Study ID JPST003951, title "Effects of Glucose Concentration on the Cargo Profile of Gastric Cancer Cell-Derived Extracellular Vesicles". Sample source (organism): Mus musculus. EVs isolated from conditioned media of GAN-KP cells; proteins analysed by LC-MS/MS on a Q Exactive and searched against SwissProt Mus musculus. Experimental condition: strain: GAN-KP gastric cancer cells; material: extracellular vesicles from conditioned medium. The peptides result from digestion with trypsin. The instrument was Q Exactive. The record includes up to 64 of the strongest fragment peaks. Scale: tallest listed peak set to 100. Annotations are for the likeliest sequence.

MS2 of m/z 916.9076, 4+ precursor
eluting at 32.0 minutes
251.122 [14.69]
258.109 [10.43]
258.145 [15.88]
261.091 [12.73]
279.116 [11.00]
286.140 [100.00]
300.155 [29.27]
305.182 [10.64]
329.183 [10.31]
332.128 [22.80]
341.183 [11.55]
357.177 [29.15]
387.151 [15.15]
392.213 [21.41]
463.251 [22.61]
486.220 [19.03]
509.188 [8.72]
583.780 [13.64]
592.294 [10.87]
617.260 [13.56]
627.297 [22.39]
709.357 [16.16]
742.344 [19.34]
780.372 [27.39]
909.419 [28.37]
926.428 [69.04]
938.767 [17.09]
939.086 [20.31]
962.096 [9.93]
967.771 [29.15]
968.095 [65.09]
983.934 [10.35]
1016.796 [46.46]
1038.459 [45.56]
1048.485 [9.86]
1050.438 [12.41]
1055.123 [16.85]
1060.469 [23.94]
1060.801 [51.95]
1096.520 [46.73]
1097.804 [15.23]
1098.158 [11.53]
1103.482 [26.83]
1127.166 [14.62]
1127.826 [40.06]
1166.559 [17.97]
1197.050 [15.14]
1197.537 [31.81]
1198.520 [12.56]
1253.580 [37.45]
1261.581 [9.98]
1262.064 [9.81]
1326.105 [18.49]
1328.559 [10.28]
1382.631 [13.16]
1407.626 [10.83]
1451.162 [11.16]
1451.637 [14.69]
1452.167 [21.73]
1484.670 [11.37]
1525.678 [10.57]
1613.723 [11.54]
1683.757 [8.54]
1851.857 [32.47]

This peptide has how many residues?
34 residues.

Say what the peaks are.
305.18 = y3 +ASK | 392.21 = y4 +S | 463.25 = y5 +A | 592.29 = y6 +E | 780.37 = y8 +ST | 909.42 = y9 +E | 1038.46 = y10 +E | 1166.56 = y11 +K | 583.78 = y11^2 | 1253.58 = y12 +S | 627.30 = y12^2 | 1382.63 = y13 +E | 742.34 = y14^2 +T | 1683.76 = y16 +AE | 1851.86 = y18 +PA | 926.43 = y18^2 | 983.93 = y19^2 +D | 1096.52 = y21^2 +PK | 1197.05 = y23^2 +SN | 1261.58 = y24^2 +E | 1326.11 = y25^2 +E | 1407.63 = y26^2 +Y | 967.77 = y27^3 +S | 1016.80 = y28^3 +F | 1060.47 = y29^3 +M | 1103.48 = y30^3 +E | 1127.17 = y31^3 +A | 286.14 = b3 +GEV | 357.18 = b4 +A | 486.22 = b5 +E | 617.26 = b6 +M | 258.15 = a3 | 329.18 = a4 | 251.12 = internal-MF-CO | 261.09 = internal-EM | 279.12 = internal-MF | 300.16 = internal-EVA | 332.13 = internal-AEM | 341.18 = internal-PKD | 509.19 = internal-SYEE | 1060.80 = y29^3+i

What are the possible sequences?
GEVAEMFSYEESNPKDPAAETESKEESTEASASK [very high]

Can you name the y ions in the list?
y3, y4, y5, y6, y8, y9, y10, y11, y12, y13, y14, y16, y18, y19, y21, y23, y24, y25, y26, y27, y28, y29, y30 and y31.